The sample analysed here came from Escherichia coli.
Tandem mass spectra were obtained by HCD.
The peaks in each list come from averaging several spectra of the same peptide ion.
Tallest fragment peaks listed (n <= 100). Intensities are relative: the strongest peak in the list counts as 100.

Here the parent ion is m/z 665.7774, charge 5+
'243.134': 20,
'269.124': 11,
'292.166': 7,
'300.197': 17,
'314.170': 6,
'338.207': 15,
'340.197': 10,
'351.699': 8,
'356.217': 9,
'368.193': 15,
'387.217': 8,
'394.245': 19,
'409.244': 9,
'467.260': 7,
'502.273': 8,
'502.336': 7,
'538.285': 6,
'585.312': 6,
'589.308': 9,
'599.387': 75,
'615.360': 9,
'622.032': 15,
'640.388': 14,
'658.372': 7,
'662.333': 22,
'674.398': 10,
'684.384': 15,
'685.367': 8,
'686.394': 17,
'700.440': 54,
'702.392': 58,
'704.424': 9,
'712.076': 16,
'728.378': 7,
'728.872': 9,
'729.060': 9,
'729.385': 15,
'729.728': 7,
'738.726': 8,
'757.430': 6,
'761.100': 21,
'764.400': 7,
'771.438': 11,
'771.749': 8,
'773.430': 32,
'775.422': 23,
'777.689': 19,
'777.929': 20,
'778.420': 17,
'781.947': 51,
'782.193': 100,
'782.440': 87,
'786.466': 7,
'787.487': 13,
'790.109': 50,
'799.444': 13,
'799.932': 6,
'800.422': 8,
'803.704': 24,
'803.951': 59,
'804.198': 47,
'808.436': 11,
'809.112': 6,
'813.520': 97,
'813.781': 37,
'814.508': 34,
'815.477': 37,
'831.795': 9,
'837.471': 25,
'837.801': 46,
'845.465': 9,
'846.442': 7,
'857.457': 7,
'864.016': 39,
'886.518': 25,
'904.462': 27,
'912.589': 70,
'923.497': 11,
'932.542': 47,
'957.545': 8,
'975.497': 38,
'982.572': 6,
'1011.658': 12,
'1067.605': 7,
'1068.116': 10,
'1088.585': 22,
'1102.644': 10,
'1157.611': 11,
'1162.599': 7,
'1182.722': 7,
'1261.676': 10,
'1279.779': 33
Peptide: ISPRFTIAASFGNVHGVYKPGNVVLTPTILR (0.99)
Elemental formula: C154H246N42O40
Theoretical neutral mass: 3323.8507 Da
Share of listed intensity explained: 51%
Bond coverage: 16 of 30
Organism: Escherichia coli
Marked peaks:
PGN internal 269.124
YK internal 292.166
y5++ 300.197
b6++ 351.699
PGNV internal 368.193
PGNVV internal 467.260
PRFT internal 502.273
y4+ 502.336
y5+ 599.387
PRFTI internal 615.360
y17+++ 622.032
y12++ 640.388
a6+ 674.398
b6-H2O+ 684.384
b6-NH3+ 685.367
PRFTIA internal 686.394
y6+ 700.440
b6+ 702.392
y20+++ 712.076
y21+++ 761.100
a7+ 787.487
y22+++ 790.109
b15++ 799.932
b15++ M+1 800.422
y7+ 813.520
y23+++ 813.781
b7+ 815.477
y24+++ 837.471
y24+++ M+1 837.801
y16++ 864.016
b8+ 886.518
y8+ 912.589
y17++ 932.542
b9+ 957.545
y9+ 1011.658
y20++ 1067.605
y20++ M+1 1068.116
b22++ 1157.611
y11+ 1182.722
y12+ 1279.779